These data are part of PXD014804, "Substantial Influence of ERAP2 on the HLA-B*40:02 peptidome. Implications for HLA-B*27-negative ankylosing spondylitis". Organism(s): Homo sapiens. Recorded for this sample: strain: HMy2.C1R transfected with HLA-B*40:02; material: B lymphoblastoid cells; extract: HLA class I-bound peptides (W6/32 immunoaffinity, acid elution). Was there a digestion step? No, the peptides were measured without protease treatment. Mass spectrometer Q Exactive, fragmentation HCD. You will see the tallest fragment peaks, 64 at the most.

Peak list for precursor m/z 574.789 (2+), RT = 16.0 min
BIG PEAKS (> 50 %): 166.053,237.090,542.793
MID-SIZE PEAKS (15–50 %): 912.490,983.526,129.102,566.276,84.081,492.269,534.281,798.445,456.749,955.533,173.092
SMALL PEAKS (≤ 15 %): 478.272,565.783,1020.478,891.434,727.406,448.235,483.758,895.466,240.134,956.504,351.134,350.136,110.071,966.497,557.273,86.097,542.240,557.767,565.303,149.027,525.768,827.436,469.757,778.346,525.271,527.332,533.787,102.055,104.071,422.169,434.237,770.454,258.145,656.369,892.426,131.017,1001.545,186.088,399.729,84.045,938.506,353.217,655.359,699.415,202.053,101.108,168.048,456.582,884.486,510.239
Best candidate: KEIREAANAM[Oxidation]
Confidence in the match: 99%
Other contenders: none
Modifications: oxidation on M10; Formula: C46H81N15O17S; Monoisotopic mass: 1147.5656 Da; Intensity explained: 76%; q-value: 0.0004; Source protein: Long-chain-fatty-acid--CoA ligase 4 (ACSL4, O60488); Position in protein: 651-660; Measured neutral mass: 1147.563 Da; Residues whose order the peaks leave open: none
What each peak is: 166.053 -> y1 | 237.090 -> y2 | 542.793 -> precursor-CH4SO++ | 912.490 -> b8 | 983.526 -> b9 | 566.276 -> precursor-NH3++ | 84.081 -> immonium K-NH3 | 492.269 -> b9++ | 798.445 -> b7 | 456.749 -> b8++ | 955.533 -> a9 | 173.092 -> y2-CH4SO | 565.783 -> precursor-H2O++ | 1020.478 -> y9 | 891.434 -> y8 | 727.406 -> b6 | 448.235 -> b8-NH3++ | 483.758 -> b9-NH3++ | 895.466 -> b8-NH3 | 240.134 -> b2-H2O | 351.134 -> y3 | 966.497 -> b9-NH3 | 86.097 -> immonium L/I | 827.436 -> y8-CH4SO | 778.346 -> y7 | 527.332 -> b4 | 102.055 -> immonium E | 422.169 -> y4 | 770.454 -> a7 | 258.145 -> b2 | 656.369 -> b5 | 186.088 -> int AN | 399.729 -> b7++ | 84.045 -> immonium E-H2O | 353.217 -> b3-H2O | 699.415 -> a6 | 101.108 -> a1